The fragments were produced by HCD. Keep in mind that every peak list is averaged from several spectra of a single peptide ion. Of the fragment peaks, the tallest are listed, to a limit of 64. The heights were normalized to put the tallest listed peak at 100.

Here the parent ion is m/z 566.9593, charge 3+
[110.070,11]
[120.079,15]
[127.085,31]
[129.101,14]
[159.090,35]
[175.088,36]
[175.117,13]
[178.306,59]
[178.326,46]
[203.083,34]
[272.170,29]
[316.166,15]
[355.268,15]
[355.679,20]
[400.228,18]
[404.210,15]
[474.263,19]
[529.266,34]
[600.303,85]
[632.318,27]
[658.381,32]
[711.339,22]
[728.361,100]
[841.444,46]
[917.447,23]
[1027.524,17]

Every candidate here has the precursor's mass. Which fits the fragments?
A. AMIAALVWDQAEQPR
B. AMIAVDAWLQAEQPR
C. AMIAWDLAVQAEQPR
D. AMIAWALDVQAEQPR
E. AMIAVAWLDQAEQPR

Answer: B
Matched ions (b and y): 8 for A, 10 for B, 8 for C, 8 for D and 8 for E.

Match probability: 99%
Peak annotations: 159.090 imm(W); 175.088 a2; 175.117 y1; 203.083 b2; 272.170 y2; 316.166 b3; 355.679 y6-H2O++; 400.228 y3; 529.266 y4; 600.303 y5; 711.339 y6-NH3; 728.361 y6; 841.444 y7; 1027.524 y8